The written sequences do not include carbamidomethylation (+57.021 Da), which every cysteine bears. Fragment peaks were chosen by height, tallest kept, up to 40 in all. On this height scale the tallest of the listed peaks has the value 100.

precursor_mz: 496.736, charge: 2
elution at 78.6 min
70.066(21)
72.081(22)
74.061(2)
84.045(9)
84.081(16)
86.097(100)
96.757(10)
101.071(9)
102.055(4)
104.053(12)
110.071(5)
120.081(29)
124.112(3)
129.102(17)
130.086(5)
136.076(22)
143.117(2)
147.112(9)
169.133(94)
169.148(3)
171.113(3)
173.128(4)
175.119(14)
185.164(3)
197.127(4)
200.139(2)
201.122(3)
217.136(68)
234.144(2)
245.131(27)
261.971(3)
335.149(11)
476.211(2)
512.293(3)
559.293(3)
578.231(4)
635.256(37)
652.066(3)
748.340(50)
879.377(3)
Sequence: LMLGNECR 99%
Modifications: only the fixed ones
Formula: C39H69N13O13S2
Calculated mass: 991.4579 Da
Intensity explained: 54%
Backbone bonds with an ion: 6 of 7
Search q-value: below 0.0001
Measured neutral mass: 991.457 Da
Peaks accounted for: 86.097 (imm L/I) | 217.136 (a2) | 748.340 (y6) | 635.256 (y5) | 245.131 (b2) | 175.119 (y1) | 104.053 (imm M) | 335.149 (y2) | 84.045 (imm E-18) | 578.231 (y4) | 102.055 (imm E) | 879.377 (y7) | 171.113 (LG internal) | 143.117 (LG-28 internal)

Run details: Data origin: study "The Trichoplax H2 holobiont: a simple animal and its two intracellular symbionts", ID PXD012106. The sample was obtained from Trichoplax sp. H2. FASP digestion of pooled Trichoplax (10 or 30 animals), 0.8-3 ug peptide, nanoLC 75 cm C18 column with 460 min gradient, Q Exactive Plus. Conditions of this sample: material: whole animals. The peptides come from proteins digested with trypsin. Fragmentation was carried out by HCD.